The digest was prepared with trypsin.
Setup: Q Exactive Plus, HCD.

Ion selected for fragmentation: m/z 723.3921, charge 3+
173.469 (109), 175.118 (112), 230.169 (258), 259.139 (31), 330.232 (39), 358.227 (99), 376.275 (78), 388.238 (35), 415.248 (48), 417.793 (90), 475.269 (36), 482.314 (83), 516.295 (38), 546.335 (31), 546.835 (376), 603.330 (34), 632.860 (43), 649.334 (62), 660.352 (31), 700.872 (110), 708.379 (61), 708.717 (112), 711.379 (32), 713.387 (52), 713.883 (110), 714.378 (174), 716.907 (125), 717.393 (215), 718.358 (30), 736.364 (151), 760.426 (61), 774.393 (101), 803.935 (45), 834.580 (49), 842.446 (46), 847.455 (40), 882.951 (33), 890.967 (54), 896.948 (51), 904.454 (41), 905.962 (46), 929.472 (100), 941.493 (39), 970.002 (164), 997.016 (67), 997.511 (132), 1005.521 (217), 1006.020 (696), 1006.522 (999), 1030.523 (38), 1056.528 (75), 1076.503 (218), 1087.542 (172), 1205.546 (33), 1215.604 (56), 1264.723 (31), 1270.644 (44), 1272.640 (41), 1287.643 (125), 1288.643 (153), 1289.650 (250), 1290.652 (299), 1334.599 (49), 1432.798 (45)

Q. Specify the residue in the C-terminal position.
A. K, that is, lysine.

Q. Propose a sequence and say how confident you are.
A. [+229.1629]-GTSSSSPAGDEETK[+229.1629]K[+229.1629] (99%)

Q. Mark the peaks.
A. 376.28 [y1]; 834.58 [y3]; 417.79 [y3++]; 482.31 [y4++]; 546.84 [y5++]; 1264.72 [y7]; 632.86 [y7++]; 1432.80 [y9]; 716.91 [y9++]; 760.43 [y10++]; 803.94 [y11++]; 847.46 [y12++]; 890.97 [y13++]; 941.49 [y14++]; 388.24 [b2]; 475.27 [b3]; 649.33 [b5]; 736.36 [b6]; 904.45 [b8]; 1076.50 [b10]; 1205.55 [b11]; 1334.60 [b12]; 896.95 [b14++]; 718.36 [b6-H2O]; 717.39 [precursor-H2O+++]; 230.17 [intact tag]

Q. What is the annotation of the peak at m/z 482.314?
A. The annotation at m/z 482.314 is y4++, which stands for the last 4 residues (ETKK), charge 2+.

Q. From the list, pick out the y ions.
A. y1, y3, y4, y5, y7, y9, y10, y11, y12, y13 and y14.

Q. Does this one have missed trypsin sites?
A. Total missed: 1 (after K14).